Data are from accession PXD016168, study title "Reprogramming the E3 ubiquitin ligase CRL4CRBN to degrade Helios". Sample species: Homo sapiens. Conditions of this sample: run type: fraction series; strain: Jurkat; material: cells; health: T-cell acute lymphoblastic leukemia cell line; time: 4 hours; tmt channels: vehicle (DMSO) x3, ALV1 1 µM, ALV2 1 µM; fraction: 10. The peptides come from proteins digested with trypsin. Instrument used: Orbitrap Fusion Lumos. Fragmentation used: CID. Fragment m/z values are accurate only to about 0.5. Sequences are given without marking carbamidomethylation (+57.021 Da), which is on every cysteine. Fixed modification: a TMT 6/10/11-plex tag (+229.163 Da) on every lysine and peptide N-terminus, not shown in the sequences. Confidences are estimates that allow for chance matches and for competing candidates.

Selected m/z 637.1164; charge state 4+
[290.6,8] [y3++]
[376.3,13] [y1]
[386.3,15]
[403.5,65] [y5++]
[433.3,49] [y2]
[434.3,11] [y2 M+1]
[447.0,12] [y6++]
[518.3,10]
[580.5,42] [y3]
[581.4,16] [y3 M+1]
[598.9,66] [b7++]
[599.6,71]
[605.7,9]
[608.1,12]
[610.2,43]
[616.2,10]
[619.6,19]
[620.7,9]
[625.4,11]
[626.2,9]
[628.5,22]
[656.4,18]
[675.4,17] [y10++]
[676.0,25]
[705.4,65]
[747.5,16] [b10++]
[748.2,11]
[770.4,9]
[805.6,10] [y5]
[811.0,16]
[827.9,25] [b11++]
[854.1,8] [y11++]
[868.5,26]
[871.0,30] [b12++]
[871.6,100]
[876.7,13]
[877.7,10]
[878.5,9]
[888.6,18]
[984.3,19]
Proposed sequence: NPSVVIKPEACSPQFGK
Assignment confidence: high, 99%
PTMs: only the fixed ones
Formula: C106[13C]12H192N25[15N]3O31S
Calculated mass: 2544.4343 Da
Precursor mass error: +0.9 ppm
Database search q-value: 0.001
Protein: ATR-interacting protein (ATRIP, Q8WXE1)
Species: Homo sapiens
Neutral mass: 2544.436 Da